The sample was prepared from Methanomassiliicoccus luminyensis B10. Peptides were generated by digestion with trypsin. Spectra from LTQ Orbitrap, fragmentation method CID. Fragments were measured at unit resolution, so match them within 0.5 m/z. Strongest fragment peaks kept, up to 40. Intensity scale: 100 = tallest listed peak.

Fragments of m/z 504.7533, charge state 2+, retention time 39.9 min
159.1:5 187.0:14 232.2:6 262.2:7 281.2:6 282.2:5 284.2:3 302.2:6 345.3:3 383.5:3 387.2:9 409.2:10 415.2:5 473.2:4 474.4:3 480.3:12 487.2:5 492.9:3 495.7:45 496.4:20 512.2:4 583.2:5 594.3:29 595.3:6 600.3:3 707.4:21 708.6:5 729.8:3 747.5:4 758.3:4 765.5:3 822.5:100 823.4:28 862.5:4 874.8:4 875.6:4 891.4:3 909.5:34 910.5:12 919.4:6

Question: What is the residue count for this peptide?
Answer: It contains 9 residues.

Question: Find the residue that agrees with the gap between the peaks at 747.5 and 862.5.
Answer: The gap amounts to 115.0; the matching residue is aspartate (D) at residue mass 115.0.

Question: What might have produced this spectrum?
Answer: VSDLNAFDK
Reliability: almost certain

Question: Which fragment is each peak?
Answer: 262.2 y_2+, 409.2 y_3+, 480.3 y_4+, 594.3 y_5+, 707.4 y_6+, 822.5 y_7+, 909.5 y_8+, 187.0 b_2+, 302.2 b_3+, 415.2 b_4+, 600.3 b_6+, 747.5 b_7+, 862.5 b_8+, 891.4 y_8-H2O+, 284.2 b_3-H2O+, 159.1 a_2+, 387.2 a_4+, 495.7 precursor-H2O++, 595.3 y_5+ M+1, 708.6 y_6+ M+1, 823.4 y_7+ M+1, 910.5 y_8+ M+1

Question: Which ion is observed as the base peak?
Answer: Ion y_7+ is the peak at m/z 822.5: the last 7 residues (DLNAFDK), charge 1+.

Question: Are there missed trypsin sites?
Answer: It has none.

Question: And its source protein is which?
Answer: arginine decarboxylase (MMINT_03300, R9T5C4, Methanomassiliicoccus intestinalis), residues 51 to 59 (not unique: other genes encoding it, 1).